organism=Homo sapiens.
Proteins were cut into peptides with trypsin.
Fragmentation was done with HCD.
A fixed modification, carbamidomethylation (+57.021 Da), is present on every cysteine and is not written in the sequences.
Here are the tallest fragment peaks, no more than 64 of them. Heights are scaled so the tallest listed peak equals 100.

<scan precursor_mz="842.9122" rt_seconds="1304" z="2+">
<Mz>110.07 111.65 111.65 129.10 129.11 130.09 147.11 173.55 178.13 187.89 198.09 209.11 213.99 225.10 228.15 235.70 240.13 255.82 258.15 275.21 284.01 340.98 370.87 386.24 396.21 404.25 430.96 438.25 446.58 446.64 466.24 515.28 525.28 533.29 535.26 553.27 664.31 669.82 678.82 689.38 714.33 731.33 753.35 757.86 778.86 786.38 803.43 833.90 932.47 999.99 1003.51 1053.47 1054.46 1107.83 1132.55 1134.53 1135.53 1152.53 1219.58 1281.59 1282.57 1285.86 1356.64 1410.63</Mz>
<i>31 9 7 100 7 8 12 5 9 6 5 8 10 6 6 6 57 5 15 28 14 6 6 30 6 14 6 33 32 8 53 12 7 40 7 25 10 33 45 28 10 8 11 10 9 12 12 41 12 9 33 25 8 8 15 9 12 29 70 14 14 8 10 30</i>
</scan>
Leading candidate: LGSAHSEAENGVEEKK (0.99)
Modified residues: none; Elemental formula: C69H113N21O28; Mass error: +2.0 ppm; Bond coverage: 15 of 15; From protein: GRAM domain-containing protein 2B (GRAMD2B, Q96HH9); Protein positions: 24-39; Taxon: Homo sapiens; Neutral mass: 1683.810 Da
Assignments: 129.10 y1-H2O, 1219.58 y11, 240.13 b3-H2O, 466.24 b5, 678.82 y12++, 833.90 p-H2O++, 533.29 y4, 669.82 y12-H2O++, 438.25 a5, 1003.51 y9, 110.07 immonium H, 1410.63 b14, 386.24 y3-H2O, 1152.53 b12, 689.38 y6, 275.21 y2, 1053.47 b11, 553.27 b6, 1132.55 y10, 258.15 b3, 404.25 y3, 803.43 y7, 932.47 y8, 147.11 y1, 786.38 y15++, 515.28 y4-H2O, 753.35 b8, 1356.64 y12, 664.31 b7-H2O, 757.86 y14++, 130.09 y1-NH3, 209.11 int. AH, 525.28 a6, 535.26 b6-H2O, 225.10 int. HS